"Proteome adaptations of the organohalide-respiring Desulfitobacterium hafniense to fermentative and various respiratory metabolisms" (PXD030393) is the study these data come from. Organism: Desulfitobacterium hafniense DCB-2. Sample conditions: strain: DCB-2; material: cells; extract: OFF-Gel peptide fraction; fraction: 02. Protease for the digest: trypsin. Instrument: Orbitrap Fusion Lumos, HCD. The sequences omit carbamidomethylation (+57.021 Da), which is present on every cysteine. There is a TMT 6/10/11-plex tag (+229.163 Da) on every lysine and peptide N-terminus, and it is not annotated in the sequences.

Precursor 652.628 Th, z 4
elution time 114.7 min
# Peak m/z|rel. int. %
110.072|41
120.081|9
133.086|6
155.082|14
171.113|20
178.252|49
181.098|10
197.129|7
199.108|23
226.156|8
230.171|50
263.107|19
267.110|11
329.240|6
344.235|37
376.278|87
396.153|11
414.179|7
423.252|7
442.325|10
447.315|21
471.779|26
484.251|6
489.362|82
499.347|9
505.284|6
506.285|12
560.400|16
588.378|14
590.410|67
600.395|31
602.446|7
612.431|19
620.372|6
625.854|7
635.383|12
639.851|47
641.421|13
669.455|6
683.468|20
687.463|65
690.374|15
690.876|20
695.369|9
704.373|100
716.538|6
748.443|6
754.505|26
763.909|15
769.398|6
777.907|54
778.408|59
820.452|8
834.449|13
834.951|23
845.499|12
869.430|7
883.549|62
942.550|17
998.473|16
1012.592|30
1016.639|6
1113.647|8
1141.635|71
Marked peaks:
y1: 376.278
y2: 489.362
y3: 590.410
y4: 687.463
y4++: 344.235
b1: 329.240
b2: 442.325
b3: 499.347
b4: 612.431
b5: 683.468
b6: 754.505
b7: 883.549
b8: 1012.592
b9: 1141.635
b10++: 639.851
b11++: 704.373
b12++: 777.907
b13++: 834.449
y4-H2O: 669.455
b11-H2O++: 695.369
a9: 1113.647
int. PG: 155.082
int. LG: 171.113
int. PT-H2O: 181.098
int. VP: 197.129
int. PT: 199.108
int. EH: 267.110
int. EEH: 396.153
int. HEF: 414.179
Imm-H: 110.072
Imm-F: 120.081
intact tag: 230.171
b12++ M+1: 778.408
b13++ M+1: 834.951
What it could be:
1) VLGIAAEEEHEFLPGVPTLK	99%
Formula: C115[13C]8H197N25[15N]2O34
Intensity explained: 74%
Protein: Uncharacterized protein (Dhaf_4416, B8FVL9)
Residues: 226-245
Species: Desulfitobacterium hafniense
Neutral mass: 2606.483 Da
Residues whose order the peaks leave open: P14-V16